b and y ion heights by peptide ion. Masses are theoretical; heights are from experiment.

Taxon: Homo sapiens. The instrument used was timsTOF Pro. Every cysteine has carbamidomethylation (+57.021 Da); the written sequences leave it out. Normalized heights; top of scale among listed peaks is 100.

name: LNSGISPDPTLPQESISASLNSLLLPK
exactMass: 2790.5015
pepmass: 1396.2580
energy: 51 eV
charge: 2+
ions:
  244.166: 67.1  # y2
  357.250: 71.4  # y3
  470.334: 61.4  # y4
  485.272: 67.1  # b5
  572.304: 100.0  # b6
  669.357: 17.1  # b7
  670.450: 28.6  # y6
  784.384: 90.0  # b8
  784.493: 35.7  # y7
  897.577: 71.4  # y8
  984.609: 20.0  # y9
  1055.646: 82.9  # y10
  1095.568: 92.9  # b11
  1142.678: 24.3  # y11
  1471.837: 57.1  # y14
  1696.948: 62.8  # y16

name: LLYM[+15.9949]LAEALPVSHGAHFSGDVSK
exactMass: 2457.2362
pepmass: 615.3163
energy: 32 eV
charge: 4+
ions:
  227.175: 41.3  # b2
  234.145: 47.4  # y2
  296.650: 32.9  # y6^2
  333.213: 33.8  # y3
  390.239: 43.7  # b3
  448.240: 15.0  # y4
  474.233: 29.6  # y9^2
  502.743: 21.1  # y10^2
  505.262: 17.8  # y5
  537.274: 26.3  # b4
  571.273: 40.4  # y11^2
  592.294: 38.0  # y6
  614.789: 100.0  # y12^2
  650.358: 38.5  # b5
  664.323: 40.4  # y13^2
  712.849: 72.8  # y14^2
  721.395: 28.6  # b6
  739.362: 32.4  # y7
  769.392: 28.6  # y15^2
  850.438: 11.3  # b7
  860.448: 25.3  # b16^2
  869.431: 39.0  # y17^2
  876.421: 30.5  # y8
  904.950: 20.7  # y18^2
  921.475: 31.9  # b8
  947.458: 29.6  # y9
  961.492: 46.0  # y19^2
  1004.480: 6.1  # y10
  1141.538: 29.1  # y11
  1228.571: 25.3  # y12
  1327.639: 6.1  # y13

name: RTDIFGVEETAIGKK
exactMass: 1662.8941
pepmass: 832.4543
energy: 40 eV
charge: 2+
ions:
  332.229: 27.9  # y3
  373.183: 51.2  # b3
  445.313: 65.1  # y4
  486.267: 100.0  # b4
  516.350: 36.0  # y5
  617.398: 30.2  # y6
  690.357: 67.4  # b6
  746.441: 46.5  # y7
  789.425: 61.6  # b7
  875.483: 65.1  # y8
  918.468: 75.6  # b8
  1148.558: 100.0  # b10
  1219.595: 46.5  # b11
  1332.679: 55.8  # b12

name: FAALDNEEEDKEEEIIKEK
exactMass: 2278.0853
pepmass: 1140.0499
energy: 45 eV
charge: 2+
ions:
  290.150: 100.0  # b3
  403.234: 47.2  # b4
  404.250: 47.2  # y3
  517.334: 58.5  # y4
  518.261: 31.1  # b5
  630.419: 22.6  # y5
  632.304: 53.8  # b6
  759.461: 65.1  # y6
  761.346: 21.7  # b7
  1017.546: 9.4  # y8
  1019.432: 23.6  # b9
  1145.641: 9.4  # y9
  1260.668: 27.4  # y10